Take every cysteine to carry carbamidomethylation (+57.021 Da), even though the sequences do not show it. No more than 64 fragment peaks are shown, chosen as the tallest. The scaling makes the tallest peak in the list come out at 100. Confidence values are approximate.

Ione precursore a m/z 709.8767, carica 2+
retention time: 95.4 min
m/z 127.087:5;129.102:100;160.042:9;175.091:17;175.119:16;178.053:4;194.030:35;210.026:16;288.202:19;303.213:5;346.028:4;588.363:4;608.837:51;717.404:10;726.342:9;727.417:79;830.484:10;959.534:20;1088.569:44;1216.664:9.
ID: AMKEELEWVRK (confident)
Mods: none; Formula: C63H103N17O18S; Matched intensity: 58%; Cleavages seen: 7 of 10; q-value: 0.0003
Explained peaks:
  129.102 y1-H2O+
  175.091 a2+
  303.213 y2+
  588.363 y4+
  608.837 y9++
  717.404 y5+
  830.484 y6+
  959.534 y7+
  1088.569 y8+
  1216.664 y9+

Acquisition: The sample under study is from Pseudomonas putida KT2440. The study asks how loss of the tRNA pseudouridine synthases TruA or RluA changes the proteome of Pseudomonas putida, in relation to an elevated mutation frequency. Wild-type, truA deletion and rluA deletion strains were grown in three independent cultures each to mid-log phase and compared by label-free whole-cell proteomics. Sample conditions: strain: PaW85 (KT2440 isogenic); material: whole cells; genotype: rluA deletion; medium: M9 glucose + casamino acids; time: mid-log phase. The digesting enzyme was trypsin. Which instrument? LTQ Orbitrap XL.